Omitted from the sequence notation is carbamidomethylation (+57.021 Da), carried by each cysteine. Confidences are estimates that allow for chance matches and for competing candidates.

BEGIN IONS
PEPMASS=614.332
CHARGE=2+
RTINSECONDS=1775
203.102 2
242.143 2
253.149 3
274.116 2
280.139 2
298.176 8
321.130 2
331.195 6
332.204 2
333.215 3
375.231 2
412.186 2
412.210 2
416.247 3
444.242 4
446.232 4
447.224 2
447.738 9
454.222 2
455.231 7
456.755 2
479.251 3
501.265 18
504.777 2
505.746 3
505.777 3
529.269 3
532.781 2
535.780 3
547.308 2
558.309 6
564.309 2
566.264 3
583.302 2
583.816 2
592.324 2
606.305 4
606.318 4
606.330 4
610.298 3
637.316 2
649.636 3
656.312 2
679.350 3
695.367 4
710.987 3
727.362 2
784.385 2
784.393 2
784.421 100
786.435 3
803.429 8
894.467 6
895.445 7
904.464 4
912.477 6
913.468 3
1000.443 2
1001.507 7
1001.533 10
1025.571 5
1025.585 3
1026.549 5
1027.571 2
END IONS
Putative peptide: TTLQPQIDPSK
Certainty: secure
Also possible: none
Elemental formula: C53H90N14O19
Theoretical neutral mass: 1226.6507 Da
Protein: Zinc-ribbon domain-containing protein (NEF87_001693, A0ABY6HQ00)
Taxon: Candidatus Lokiarchaeum
Neutral mass: 1226.649 Da
What each peak is:
- 203.10: b2
- 298.18: b3-H2O
- 331.20: y3
- 416.25: a4
- 444.24: b4
- 446.23: y4
- 447.74: y8-H2O 2+
- 504.78: y9-NH3 2+
- 784.42: y7
- 894.47: y8-H2O
- 895.45: y8-NH3
- 912.48: y8
- 1025.57: y9

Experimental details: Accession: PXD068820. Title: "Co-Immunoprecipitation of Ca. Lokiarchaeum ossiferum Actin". The specimen is from Candidatus Lokiarchaeum ossiferum. Experimental condition: material: formaldehyde-crosslinked cell lysate; treatment: anti-Lokiactin antibody pull-down; extract: immunoprecipitation, on-bead digest. The sample was digested using trypsin. Acquired on timsTOF HT.